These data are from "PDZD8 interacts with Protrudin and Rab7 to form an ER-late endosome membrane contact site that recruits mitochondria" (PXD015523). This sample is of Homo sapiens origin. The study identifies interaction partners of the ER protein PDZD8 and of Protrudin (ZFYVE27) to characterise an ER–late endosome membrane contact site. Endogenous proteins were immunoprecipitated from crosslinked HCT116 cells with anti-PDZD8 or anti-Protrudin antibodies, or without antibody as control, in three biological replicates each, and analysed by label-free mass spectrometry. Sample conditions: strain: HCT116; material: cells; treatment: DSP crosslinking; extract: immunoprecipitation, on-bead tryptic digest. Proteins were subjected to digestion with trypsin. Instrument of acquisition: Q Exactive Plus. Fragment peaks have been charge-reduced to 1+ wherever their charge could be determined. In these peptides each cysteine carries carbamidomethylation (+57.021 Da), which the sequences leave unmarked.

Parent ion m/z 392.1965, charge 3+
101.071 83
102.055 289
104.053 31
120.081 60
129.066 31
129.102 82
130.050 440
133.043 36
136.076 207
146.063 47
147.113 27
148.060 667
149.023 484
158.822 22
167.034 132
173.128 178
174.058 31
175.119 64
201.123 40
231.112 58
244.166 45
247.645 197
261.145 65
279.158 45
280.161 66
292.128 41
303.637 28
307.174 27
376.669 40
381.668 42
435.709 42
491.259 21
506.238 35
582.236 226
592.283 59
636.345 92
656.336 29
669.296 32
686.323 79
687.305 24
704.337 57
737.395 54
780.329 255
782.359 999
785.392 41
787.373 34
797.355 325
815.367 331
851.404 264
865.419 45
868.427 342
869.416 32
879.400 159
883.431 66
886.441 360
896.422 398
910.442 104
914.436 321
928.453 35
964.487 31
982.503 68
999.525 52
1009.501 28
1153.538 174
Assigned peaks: 101.07 imm. Q | 102.06 a1+ | 130.05 y1-H2O+ | 136.08 imm. Y | 148.06 y1+ | 261.15 y2+ | 506.24 b4-H2O+ | 669.30 b5-H2O+ | 687.31 b5+ | 787.37 a6+ | 797.36 b6-H2O+ | 815.37 b6+ | 886.44 a7+ | 896.42 b7-H2O+ | 914.44 b7+ | 1009.50 b8-H2O+
Top hit: EKEHYQVLE
Reliability: very strong, 99%
Modified residues: none; Chemical formula: C52H79N13O18; Calculated mass: 1173.5666 Da; Backbone bonds with an ion: 4 of 8; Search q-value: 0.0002; Species: Homo sapiens; Observed mass: 1173.568 Da; Order taken from the database: E1-Y5